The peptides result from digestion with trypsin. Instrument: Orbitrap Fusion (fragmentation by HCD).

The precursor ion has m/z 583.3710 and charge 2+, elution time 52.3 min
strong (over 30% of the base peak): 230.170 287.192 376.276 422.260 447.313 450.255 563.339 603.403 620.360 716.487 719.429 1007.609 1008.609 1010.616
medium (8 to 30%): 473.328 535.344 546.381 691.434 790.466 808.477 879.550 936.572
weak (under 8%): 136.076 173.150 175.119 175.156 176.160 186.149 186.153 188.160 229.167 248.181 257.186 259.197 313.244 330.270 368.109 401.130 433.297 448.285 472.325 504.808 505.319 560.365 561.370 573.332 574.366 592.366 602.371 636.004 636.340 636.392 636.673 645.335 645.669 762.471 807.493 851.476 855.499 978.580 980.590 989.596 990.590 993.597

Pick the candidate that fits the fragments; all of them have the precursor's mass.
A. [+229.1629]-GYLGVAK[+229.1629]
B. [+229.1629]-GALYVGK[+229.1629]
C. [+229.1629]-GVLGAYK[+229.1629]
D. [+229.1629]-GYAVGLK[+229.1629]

A. How many b and y ions does each candidate match? 12 for A, 5 for B, 4 for C and 8 for D.

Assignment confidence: very high, 99%
Peak identities:
mz,ion
136.08,imm Y
230.17,cleaved tag
259.20,a1
287.19,b1
376.28,y1
422.26,a2
447.31,y2
450.26,b2
535.34,a3
546.38,y3
563.34,b3
574.37,p-H2O++
592.37,a4
603.40,y4
620.36,b4
691.43,a5
716.49,y5
719.43,b5
762.47,a6
790.47,b6
879.55,y6